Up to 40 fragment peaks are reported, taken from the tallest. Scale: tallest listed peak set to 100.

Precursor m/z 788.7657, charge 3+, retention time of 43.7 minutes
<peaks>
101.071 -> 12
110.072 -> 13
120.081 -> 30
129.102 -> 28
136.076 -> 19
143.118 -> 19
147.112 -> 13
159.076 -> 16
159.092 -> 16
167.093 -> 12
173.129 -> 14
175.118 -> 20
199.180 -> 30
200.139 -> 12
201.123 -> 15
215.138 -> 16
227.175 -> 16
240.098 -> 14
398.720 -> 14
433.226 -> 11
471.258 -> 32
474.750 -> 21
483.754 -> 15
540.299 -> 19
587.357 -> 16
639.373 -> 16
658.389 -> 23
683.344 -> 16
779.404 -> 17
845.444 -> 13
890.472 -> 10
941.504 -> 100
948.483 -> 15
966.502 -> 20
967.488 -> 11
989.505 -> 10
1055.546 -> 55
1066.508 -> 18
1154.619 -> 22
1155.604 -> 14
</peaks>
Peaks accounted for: 175.118 = y1 +R, 587.357 = y5, 658.389 = y6 +A, 941.504 = y8 +PE(cam), 471.258 = y8 2+, 1055.546 = y9 +N, 1154.619 = y10 +V, 683.344 = b6, 240.098 = b2-NH3, 779.404 = b7-NH3, 966.502 = b9-H2O, 967.488 = b9-NH3, 101.071 = a1, 173.129 = int(LS-CO), 199.180 = int(LL-CO), 201.123 = int(LS), 215.138 = int(TL), 227.175 = int(LL)
Candidates:
  QQAQLNLSTLLVNPE(cam)APTLTR (40%)
  none of these (60%)
Measured neutral mass: 2363.275 Da

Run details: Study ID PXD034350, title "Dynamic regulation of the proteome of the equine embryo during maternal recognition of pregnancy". organism=Equus caballus. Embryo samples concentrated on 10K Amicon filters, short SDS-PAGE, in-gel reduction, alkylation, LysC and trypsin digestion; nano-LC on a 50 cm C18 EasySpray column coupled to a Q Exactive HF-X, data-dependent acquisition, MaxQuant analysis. Sample details: material: embryo (conceptus). The proteins had been digested by trypsin. The method of fragmentation was HCD.